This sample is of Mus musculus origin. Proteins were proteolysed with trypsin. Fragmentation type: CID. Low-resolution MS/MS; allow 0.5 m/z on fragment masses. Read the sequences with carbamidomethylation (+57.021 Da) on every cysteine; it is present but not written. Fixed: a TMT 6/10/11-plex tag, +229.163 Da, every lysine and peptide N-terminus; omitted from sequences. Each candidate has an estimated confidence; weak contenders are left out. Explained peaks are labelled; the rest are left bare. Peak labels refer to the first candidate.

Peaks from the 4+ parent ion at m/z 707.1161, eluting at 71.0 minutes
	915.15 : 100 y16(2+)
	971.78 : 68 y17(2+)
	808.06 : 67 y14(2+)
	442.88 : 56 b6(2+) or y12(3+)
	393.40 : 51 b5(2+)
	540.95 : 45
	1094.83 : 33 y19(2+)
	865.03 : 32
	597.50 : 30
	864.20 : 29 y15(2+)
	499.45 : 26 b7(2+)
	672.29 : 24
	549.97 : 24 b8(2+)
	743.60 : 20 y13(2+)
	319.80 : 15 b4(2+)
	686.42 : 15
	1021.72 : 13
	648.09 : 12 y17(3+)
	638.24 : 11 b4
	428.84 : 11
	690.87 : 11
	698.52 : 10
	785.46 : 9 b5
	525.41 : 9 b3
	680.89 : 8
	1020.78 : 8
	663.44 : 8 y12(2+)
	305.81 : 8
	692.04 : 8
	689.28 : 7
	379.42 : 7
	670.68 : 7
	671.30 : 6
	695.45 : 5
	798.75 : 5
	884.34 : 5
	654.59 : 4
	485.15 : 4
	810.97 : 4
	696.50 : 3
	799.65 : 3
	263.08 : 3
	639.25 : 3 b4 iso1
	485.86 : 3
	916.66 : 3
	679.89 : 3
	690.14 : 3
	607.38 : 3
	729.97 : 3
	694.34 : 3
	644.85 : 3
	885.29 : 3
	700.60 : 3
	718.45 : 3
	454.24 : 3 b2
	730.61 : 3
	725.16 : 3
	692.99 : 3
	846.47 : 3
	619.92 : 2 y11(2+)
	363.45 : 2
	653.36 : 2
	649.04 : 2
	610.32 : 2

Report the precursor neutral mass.
Using (m/z − 1.00728) × 4, the mass is 2824.435 Da.

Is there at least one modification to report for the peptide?
Nope.

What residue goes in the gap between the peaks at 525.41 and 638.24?
The distance between the peaks is 112.83, which fits the residue mass of leucine or isoleucine (L/I), 113.08.

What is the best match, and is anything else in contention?
SHAIFVITIECSEVGLDGENHIR
Assignment confidence: very strong, 99%

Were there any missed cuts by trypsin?
No site was missed.

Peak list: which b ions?
b2, b3, b4, b5, b7 and b8.

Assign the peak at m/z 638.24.
At m/z 638.24 the ion is b4, which denotes the first 4 residues (SHAI), charge 1+.